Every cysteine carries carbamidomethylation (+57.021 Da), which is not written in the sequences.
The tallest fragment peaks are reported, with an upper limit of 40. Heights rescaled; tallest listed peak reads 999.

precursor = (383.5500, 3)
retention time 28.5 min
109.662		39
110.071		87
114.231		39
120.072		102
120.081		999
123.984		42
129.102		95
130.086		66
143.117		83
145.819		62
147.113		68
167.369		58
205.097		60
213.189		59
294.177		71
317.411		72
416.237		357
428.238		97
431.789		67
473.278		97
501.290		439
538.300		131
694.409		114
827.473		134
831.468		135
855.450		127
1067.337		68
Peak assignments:
110.071: Imm-H
120.081: Imm-F
129.102: y(1)-H2O
130.086: y(1)-NH3
147.113: y(1)
205.097: b(2)
294.177: y(2)
416.237: y(6) 2+
428.238: b(7) 2+
501.290: y(8) 2+
538.300: y(4)
694.409: y(5)
827.473: a(7)
831.468: y(6)
855.450: b(7)
First choice: FGLHRPFFK (very high, 99%)
Mods: none
Molecular formula: C58H81N15O10
Precursor mass error: -0.8 ppm
Matched intensity: 79%
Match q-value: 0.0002
Protein: Type I restriction enzyme EcoKI subunit R (FEAC_19760, A0A0D8FT05)
Protein's organism: Ferrimicrobium acidiphilum

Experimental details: The sample under study is from Ferrimicrobium acidiphilum DSM 19497. Recorded for this sample: strain: DSM 19497; material: cells. Peptides were produced with trypsin as the protease. The peptide ions were fragmented by HCD; the mass spectrometer was Orbitrap Fusion.